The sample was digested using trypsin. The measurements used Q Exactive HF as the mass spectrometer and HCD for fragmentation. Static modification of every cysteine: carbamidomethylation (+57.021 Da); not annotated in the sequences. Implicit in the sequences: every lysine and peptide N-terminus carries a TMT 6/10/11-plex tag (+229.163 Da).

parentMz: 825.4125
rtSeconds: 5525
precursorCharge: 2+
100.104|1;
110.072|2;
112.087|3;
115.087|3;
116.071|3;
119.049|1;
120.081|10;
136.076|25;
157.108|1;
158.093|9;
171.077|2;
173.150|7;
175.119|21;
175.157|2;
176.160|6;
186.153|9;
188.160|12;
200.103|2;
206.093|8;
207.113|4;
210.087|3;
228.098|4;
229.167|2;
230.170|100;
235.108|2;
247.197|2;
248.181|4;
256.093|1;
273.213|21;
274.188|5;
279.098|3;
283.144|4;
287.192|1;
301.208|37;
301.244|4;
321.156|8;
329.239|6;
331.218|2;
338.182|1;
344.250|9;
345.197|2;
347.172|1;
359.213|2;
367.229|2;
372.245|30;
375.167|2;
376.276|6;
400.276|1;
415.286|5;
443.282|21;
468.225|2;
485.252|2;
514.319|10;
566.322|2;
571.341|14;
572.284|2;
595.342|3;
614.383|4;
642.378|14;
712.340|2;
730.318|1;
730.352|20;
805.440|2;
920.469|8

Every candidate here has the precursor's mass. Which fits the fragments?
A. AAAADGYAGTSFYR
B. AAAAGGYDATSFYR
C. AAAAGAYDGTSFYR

Choice C, AAAAGAYDGTSFYR.

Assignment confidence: 0.99
Labelled peaks: 112.087 imm. R-NH3 | 120.081 imm. F | 136.076 imm. Y | 157.108 y1-H2O | 158.093 y1-NH3 | 175.119 y1 | 200.103 internal-AAG | 207.113 internal-AY-CO | 230.170 whole tag | 235.108 internal-AY | 273.213 a1 | 279.098 internal-YD | 301.208 b1 | 321.156 y2-NH3 | 338.182 y2 | 344.250 a2 | 372.245 b2 | 415.286 a3 | 443.282 b3 | 468.225 y3-NH3 | 485.252 y3 | 514.319 b4 | 571.341 b5 | 572.284 y4 | 614.383 a6 | 642.378 b6 | 712.340 y6-H2O | 730.352 y6 | 805.440 b7 | 920.469 b8